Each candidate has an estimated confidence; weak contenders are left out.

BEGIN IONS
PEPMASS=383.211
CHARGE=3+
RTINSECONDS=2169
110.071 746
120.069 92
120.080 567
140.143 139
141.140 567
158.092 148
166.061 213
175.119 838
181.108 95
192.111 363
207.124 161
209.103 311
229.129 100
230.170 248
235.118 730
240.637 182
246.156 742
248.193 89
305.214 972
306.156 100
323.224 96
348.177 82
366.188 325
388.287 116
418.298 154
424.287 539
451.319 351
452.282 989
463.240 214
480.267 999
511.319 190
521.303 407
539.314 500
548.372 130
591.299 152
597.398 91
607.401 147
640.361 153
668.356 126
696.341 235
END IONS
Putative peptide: [+304.2071]-FSEPHAR
Conf.: 99%
Also possible: none found
Mods: a TMTpro tag on the N-terminus; Molecular formula: C45[13C]7H79N13[15N]2O14; Calculated monoisotopic mass: 1146.6106 Da; Bonds covered: 6 of 6; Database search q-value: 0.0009; Neutral mass: 1146.611 Da; Stretches of unproven order: none
Ions assigned:
| m/z | ion |
|---|---|
| 110.071 | imm. H |
| 120.080 | imm. F |
| 158.092 | y1-17 |
| 175.119 | y1 |
| 181.108 | int. HA-28 |
| 192.111 | y3^2 |
| 207.124 | int. PH-28 |
| 209.103 | int. HA |
| 229.129 | y2-17 |
| 235.118 | int. PH |
| 240.637 | y4^2 |
| 246.156 | y2 |
| 305.214 | whole tag |
| 306.156 | int. PHA |
| 366.188 | y3-17 |
| 424.287 | a1 |
| 452.282 | b1 |
| 463.240 | y4-17 |
| 480.267 | y4 |
| 511.319 | a2 |
| 521.303 | b2-18 |
| 539.314 | b2 |
| 591.299 | y5-18 |
| 640.361 | a3 |
| 668.356 | b3 |
| 696.341 | y6 |

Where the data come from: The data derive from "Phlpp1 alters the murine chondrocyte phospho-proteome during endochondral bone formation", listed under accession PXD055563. The analysed material came from Mus musculus. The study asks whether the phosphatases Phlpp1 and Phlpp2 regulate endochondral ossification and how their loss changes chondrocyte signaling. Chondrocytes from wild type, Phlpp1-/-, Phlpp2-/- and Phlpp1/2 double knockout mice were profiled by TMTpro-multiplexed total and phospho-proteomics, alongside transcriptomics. Conditions of this sample: material: chondrocytes; extract: total protein (unenriched); fraction: 12. Cleavage enzyme: trypsin. Mass spectrometer used: Orbitrap Fusion Lumos.